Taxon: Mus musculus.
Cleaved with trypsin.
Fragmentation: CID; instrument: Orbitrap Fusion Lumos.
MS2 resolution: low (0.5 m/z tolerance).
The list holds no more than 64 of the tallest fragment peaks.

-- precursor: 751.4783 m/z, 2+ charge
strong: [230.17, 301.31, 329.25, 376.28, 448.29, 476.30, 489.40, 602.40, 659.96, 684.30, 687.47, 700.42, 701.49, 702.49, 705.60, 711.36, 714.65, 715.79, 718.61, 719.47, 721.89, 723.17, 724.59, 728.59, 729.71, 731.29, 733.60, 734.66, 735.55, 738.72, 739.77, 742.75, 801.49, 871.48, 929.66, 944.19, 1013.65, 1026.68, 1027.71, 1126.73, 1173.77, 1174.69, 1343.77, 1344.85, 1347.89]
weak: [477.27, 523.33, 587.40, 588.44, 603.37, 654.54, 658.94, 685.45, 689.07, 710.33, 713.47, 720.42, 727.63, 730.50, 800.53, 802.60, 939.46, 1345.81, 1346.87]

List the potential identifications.
1) (+229.16)-VFPQVNVIK(+229.16) (confidence 0.99)

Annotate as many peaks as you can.
a1 = 301.31 | b1 = 329.25 | y1 = 376.28 | a2 = 448.29 | b2 = 476.30 | b2 13C = 477.27 | y2 = 489.40 | y8^2+ = 587.40 | y3 = 588.44 | y4 = 702.49 | prec-18^2+ = 742.75 | b5 = 800.53 | y5 = 801.49 | y6 = 929.66 | b7 = 1013.65 | y7 = 1026.68 | y7 13C = 1027.71 | b8 = 1126.73 | y8 = 1173.77 | y8 13C = 1174.69

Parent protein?
Alpha-N-acetylglucosaminidase (Naglu, O88325), residues 254 to 262.